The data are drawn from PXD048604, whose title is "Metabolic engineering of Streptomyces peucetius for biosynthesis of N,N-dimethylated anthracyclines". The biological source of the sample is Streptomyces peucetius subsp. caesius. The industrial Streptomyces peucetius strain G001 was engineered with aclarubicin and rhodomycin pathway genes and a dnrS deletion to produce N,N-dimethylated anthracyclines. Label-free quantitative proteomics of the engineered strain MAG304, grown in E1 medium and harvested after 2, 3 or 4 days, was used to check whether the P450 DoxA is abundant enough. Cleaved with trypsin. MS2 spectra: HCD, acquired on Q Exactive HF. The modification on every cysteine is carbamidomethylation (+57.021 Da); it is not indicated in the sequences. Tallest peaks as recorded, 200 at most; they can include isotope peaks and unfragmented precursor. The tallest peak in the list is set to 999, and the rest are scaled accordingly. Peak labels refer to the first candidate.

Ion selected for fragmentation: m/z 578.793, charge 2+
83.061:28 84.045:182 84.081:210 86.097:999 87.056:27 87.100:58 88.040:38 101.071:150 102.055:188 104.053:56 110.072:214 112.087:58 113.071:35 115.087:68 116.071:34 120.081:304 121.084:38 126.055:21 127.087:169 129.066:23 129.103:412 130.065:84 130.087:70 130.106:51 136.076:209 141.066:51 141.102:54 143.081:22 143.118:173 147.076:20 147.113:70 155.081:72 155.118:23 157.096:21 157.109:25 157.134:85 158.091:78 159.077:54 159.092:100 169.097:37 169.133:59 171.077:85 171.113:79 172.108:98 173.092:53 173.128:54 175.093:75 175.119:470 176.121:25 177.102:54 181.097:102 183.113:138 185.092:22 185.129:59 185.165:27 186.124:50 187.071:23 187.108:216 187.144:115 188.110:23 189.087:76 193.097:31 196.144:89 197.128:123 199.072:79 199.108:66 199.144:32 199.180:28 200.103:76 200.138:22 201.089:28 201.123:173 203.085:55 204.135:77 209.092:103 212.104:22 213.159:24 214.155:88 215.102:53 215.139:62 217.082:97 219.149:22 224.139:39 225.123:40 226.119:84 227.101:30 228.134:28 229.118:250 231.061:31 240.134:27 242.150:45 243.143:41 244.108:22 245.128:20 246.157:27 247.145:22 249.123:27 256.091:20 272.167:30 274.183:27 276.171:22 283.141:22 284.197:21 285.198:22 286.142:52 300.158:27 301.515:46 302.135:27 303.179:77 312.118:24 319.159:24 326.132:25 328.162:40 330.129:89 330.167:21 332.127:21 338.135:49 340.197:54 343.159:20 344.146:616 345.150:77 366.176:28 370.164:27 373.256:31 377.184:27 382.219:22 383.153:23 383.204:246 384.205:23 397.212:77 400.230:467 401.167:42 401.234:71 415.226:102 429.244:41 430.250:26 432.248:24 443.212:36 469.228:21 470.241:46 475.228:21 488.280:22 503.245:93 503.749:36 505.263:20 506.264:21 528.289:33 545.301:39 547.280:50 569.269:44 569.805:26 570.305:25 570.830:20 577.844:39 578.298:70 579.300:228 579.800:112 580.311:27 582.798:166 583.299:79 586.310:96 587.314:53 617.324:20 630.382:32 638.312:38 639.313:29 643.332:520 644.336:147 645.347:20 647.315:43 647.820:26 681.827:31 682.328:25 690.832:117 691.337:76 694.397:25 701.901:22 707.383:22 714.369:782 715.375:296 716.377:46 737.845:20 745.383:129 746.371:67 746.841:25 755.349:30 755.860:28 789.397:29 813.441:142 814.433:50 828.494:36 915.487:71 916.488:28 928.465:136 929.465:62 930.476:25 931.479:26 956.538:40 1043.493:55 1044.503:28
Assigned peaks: imm L/I 86.097 | y7 714.369 | b3 344.146 | y6 643.332 | y1 175.119 | y4 400.230 | y7 M+1 715.375 | b2 229.118 | y4-NH3 383.204 | int DV-CO 187.108 | int VA-CO 143.118 | a2 201.123 | int PG-CO 127.087 | int AG-CO 101.071 | y6 M+1 644.336 | y8 813.441 | y9 928.465 | imm W 159.092 | y5 586.310 | int DDV 330.129 | int PGA 226.119 | int VA 171.113 | y1-NH3 158.091 | y3 303.179 | b3 M+1 345.150 | int PG 155.081 | y4 M+1 401.234 | y9 M+1 929.465 | imm R-NH3 112.087 | imm L/I M+1 87.100 | y10 1043.493 | int DV 215.102 | y5 M+1 587.314 | int DVA 286.142 | y7 M+2 716.377 | int DDVA 401.167 | imm D 88.040 | b4 443.212 | int DD 231.061 | y10 M+1 1044.503 | int VAG 228.134 | y2 246.157 | y9 M+3 931.479 | y1-H2O 157.109 | b3-H2O 326.132 | y9 M+2 930.476 | y1 M+1 176.121 | y4-NH3 M+1 384.205 | int AG 129.066 | int DV-CO M+1 188.110 | y4-H2O 382.219 | int GW 244.108 | int DVAG 343.159
Assignment: LDDVAGWPGAR
Confidence: high, 99%
Close rivals: n/a
Modified residues: none
Backbone bonds with an ion: 10 of 10
Protein: Cobalamin biosynthesis protein CobD (cobD, A0ABY6I3H4)
Species: Streptomyces peucetius
Neutral mass: 1155.571 Da
Probably co-isolated: QLGLGAEDVVR, charge 2, m/z 578.82; its peaks: b2 242.150 | y3 373.256 | y4 488.280 | y5 617.324 | y7 745.383 | y9 915.487